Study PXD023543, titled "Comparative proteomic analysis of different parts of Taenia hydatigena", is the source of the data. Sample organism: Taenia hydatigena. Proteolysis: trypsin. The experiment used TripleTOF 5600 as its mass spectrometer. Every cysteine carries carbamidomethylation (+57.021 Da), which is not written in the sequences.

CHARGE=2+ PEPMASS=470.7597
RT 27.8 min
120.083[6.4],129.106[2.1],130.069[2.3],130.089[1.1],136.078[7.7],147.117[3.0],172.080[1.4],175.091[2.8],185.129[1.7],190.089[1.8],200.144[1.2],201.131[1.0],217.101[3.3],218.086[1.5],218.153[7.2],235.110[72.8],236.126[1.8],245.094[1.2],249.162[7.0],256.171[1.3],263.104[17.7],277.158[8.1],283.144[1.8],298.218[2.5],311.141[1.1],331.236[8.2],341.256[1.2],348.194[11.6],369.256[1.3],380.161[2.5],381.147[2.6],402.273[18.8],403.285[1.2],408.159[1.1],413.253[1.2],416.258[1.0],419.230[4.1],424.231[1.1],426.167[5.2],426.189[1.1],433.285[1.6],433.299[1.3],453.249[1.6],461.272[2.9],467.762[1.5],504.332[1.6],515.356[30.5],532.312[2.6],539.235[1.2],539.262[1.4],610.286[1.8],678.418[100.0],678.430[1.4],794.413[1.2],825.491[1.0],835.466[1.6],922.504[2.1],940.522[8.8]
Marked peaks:
y2+: 218.15
y3+: 331.24
y4+: 402.27
y5+: 515.36
y6+: 678.42
y7+: 825.49
y7++: 413.25
b2+: 263.10
b3+: 426.17
b5+: 610.29
b7+: 794.41
b2-H2O+: 245.09
b3-H2O+: 408.16
a2+: 235.11
precursor+: 940.52
int(LA): 185.13
int(YL-CO): 249.16
int(YL): 277.16
int(FY-CO): 283.14
int(FY): 311.14
int(YLA): 348.19
imm(F): 120.08
imm(Y): 136.08
Proposed peptide: DFYLALAK
Probability: 99%
Modified residues: none; Chemical formula: C46H69N9O12; Bonds covered: 7 of 7; Neutral mass: 939.505 Da; Residues whose order the peaks leave open: none